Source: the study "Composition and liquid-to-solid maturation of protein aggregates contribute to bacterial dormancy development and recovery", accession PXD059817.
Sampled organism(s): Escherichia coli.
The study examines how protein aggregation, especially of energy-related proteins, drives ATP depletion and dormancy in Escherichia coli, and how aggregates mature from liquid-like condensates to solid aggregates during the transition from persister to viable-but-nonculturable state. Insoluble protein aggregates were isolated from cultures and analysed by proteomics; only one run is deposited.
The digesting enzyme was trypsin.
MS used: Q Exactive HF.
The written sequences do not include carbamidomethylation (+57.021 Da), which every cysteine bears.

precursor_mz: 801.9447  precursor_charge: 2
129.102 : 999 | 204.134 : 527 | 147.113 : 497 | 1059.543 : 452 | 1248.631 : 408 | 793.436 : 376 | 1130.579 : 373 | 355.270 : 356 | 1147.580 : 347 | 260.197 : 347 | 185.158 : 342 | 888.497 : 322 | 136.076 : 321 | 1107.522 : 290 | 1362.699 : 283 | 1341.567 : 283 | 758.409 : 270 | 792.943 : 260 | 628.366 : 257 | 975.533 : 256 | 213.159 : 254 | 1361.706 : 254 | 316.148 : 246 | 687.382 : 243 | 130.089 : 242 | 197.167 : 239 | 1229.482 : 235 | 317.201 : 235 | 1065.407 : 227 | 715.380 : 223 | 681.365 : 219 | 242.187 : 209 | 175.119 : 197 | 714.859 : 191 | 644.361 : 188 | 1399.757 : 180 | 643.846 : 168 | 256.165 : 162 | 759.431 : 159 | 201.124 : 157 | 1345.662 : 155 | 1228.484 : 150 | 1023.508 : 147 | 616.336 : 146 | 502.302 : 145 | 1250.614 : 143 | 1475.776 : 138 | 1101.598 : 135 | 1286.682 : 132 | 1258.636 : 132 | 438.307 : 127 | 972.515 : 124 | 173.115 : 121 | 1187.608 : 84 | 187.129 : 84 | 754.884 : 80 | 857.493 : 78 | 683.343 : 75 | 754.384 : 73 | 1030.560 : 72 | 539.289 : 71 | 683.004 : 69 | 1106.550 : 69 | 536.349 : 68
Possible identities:
- KLLTGDSPFAANALGK, confident, 99%
Modifications: none
Elemental formula: C72H119N19O22
Error: -1.8 ppm
Cleavages seen: 11 of 15
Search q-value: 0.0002
Source protein: Protein/nucleic acid deglycase HchA (hchA, Q8XB78)
Precursor neutral mass: 1601.875 Da
Matched peaks:
129.102 : 999 = y1-18 | 204.134 : 527 = y2 | 147.113 : 497 = y1 | 1059.543 : 452 = ? | 1248.631 : 408 = y13 | 793.436 : 376 = prec-17^2+ | 1130.579 : 373 = ? | 355.270 : 356 = b3 | 1147.580 : 347 = y12 | 260.197 : 347 = ? | 185.158 : 342 = ? | 888.497 : 322 = y9 | 136.076 : 321 = ? | 1107.522 : 290 = ? | 1362.699 : 283 = y14 13C | 1341.567 : 283 = ? | 758.409 : 270 = ? | 792.943 : 260 = prec-18^2+ | 628.366 : 257 = b6 | 975.533 : 256 = y10 | 213.159 : 254 = ? | 1361.706 : 254 = y14 | 316.148 : 246 = ? | 687.382 : 243 = ? | 130.089 : 242 = ? | 197.167 : 239 = ? | 1229.482 : 235 = ? | 317.201 : 235 = ? | 1065.407 : 227 = ? | 715.380 : 223 = ? | 681.365 : 219 = y14^2+ | 242.187 : 209 = b2 | 175.119 : 197 = ? | 714.859 : 191 = ? | 644.361 : 188 = y7 | 1399.757 : 180 = b14 | 643.846 : 168 = b13^2+ | 256.165 : 162 = ? | 759.431 : 159 = ? | 201.124 : 157 = ? | 1345.662 : 155 = ? | 1228.484 : 150 = ? | 1023.508 : 147 = ? | 616.336 : 146 = ? | 502.302 : 145 = y5 | 1250.614 : 143 = ? | 1475.776 : 138 = ? | 1101.598 : 135 = b11 | 1286.682 : 132 = b13 | 1258.636 : 132 = ? | 438.307 : 127 = b4-18 | 972.515 : 124 = ? | 173.115 : 121 = ? | 1187.608 : 84 = ? | 187.129 : 84 = ? | 754.884 : 80 = ? | 857.493 : 78 = ? | 683.343 : 75 = ? | 754.384 : 73 = ? | 1030.560 : 72 = b10 | 539.289 : 71 = ? | 683.004 : 69 = ? | 1106.550 : 69 = ? | 536.349 : 68 = ?